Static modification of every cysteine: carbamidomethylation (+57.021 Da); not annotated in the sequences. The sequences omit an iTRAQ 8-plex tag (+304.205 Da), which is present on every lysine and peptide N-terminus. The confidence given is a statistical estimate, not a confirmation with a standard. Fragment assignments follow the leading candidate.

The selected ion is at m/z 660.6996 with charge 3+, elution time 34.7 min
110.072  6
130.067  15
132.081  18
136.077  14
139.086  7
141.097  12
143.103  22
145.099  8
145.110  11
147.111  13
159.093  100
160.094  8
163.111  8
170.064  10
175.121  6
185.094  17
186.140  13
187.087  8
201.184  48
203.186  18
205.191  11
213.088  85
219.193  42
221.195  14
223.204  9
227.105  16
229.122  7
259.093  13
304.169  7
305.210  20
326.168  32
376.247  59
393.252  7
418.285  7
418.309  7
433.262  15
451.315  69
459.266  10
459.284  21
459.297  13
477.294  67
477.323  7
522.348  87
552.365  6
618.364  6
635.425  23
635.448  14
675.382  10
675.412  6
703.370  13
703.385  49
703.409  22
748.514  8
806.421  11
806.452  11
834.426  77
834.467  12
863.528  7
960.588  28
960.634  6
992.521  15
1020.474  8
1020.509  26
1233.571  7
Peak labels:
  451.32 y(1) +K
  522.35 y(2) +A
  635.45 y(3) +I
  748.51 y(4) +L
  863.53 y(5) +D
  960.59 y(6) +P
  376.25 b(1) +A
  477.29 b(2) +T
  703.39 b(4) +PE
  834.43 b(5) +M
  1020.51 b(6) +W
  459.28 b(2)-H2O
  326.17 int PDL
  159.09 imm W
  305.21 cleaved tag
  160.09 imm W 13C
Shortlist: {"ATPEMWPDLIAK": "almost certain"}
Modified residues: only the fixed ones; Theoretical neutral mass: 1979.1011 Da; Share of listed intensity explained: 50%; Bond coverage: 10 of 11; From protein: Beta-galactosidase (Ahy_B03g068786, A0A445AAT1); Neutral mass: 1979.077 Da; Residues the ladder does not order: P3-E4

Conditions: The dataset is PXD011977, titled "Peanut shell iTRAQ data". Sample from Arachis hypogaea. Sample details: run type: fraction series; material: shell; extract: high-pH reversed-phase peptide fraction; itraq channels: mixed treatment conditions. Cleaved with trypsin. The spectra were recorded on TripleTOF 5600.